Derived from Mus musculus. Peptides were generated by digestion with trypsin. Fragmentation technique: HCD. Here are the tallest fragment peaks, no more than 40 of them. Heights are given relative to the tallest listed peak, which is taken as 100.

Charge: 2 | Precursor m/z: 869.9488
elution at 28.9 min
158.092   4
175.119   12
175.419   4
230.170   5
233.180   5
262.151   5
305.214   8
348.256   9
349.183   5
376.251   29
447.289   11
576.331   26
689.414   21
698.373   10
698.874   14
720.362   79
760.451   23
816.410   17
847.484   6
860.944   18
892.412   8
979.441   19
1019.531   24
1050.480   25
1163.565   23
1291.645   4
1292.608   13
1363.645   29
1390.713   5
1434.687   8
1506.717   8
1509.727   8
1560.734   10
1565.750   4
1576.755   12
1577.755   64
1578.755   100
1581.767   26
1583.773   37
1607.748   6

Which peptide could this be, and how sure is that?
  [TMTpro]-AAELASGDSANVSSR (99%)

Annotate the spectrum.
y7	720.362
y14	1363.645
b1	376.251
b3	576.331
y11	1050.480
b8	1019.531
y12	1163.565
b5	760.451
b4	689.414
y10	979.441
precursor-H2O²⁺	860.944
y13	1292.608
y1	175.119
b2	447.289
a1	348.256
y9	892.412
intact tag	305.214
b6	847.484
b12	1390.713
y3	349.183
y2	262.151
b11	1291.645
y1-NH3	158.092

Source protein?
Phosphatidylinositol 4,5-bisphosphate 3-kinase catalytic subunit beta isoform (Pik3cb, Q8BTI9), residues 509 to 523.

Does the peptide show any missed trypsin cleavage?
No missed sites.